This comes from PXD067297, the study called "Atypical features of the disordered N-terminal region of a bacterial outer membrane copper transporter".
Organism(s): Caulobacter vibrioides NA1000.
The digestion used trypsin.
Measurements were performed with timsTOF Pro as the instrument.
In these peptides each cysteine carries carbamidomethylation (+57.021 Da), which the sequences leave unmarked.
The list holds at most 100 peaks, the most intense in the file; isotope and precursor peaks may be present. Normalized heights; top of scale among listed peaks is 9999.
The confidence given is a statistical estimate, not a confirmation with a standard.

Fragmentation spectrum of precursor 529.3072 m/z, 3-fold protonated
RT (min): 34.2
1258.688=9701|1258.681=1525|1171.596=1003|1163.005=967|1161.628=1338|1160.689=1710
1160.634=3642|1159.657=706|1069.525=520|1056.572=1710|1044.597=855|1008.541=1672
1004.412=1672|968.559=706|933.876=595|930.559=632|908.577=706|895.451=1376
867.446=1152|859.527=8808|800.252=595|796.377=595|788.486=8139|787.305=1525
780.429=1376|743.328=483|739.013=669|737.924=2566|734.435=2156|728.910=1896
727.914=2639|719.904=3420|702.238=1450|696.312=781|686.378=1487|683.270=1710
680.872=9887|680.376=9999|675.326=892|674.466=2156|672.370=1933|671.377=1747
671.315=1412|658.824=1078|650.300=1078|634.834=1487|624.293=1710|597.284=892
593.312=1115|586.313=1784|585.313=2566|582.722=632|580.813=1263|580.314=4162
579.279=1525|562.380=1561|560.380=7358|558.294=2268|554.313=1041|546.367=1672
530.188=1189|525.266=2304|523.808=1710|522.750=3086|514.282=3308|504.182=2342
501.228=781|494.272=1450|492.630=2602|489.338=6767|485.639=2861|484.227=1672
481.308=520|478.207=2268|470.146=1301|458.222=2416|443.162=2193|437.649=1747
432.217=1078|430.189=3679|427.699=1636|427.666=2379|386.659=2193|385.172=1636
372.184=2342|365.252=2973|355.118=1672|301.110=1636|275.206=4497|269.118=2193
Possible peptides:
* ILTVDNAADLATLKK (99%)
Mods: none
Elemental formula: C70H124N18O23
Error: -5.6 ppm
Matched intensity: 43%
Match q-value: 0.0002
Protein match: Peptide deformylase (def, B8GYE3)
Protein's organism: Caulobacter vibrioides
Stretches of unproven order: D9-L10, T12-L13
Annotated peaks:
y2 +KK	275.206
y4 +TL	489.338
y5 +A	560.380
y7 +DL	788.486
y8 +A	859.527
y9 +A	930.559
y10 +N	1044.597
y11++ +D	580.314
y12 +V	1258.688
y13++ +T	680.376
y10-NH3++	514.282
y13-H2O++	671.377
y14-H2O++	727.914
b8-H2O	780.429
b9-H2O	895.451
b10-H2O	1008.541
int. TVDN	430.189
y11++ iso1	580.813
y13++ iso1	680.872